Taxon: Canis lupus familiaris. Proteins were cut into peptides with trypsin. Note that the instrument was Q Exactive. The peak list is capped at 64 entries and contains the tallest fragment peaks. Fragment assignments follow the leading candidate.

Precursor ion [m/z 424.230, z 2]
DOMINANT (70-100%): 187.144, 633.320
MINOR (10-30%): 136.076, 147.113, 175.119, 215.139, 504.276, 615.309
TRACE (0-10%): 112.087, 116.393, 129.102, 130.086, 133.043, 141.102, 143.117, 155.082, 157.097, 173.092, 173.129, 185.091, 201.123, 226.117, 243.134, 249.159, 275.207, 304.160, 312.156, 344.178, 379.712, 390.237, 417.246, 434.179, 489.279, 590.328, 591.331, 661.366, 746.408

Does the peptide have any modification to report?
None to report.

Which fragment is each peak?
[(112.087, "imm R-NH3"), (173.129, "internal SL-CO"), (175.119, "y1+"), (187.144, "a2+"), (201.123, "internal SL"), (215.139, "b2+"), (243.134, "internal LE"), (304.160, "y2+"), (344.178, "b3+"), (417.246, "y3+"), (504.276, "y4+"), (615.309, "y5-H2O+"), (633.320, "y5+"), (746.408, "y6+")]

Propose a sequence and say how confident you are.
- TLESLER | 0.98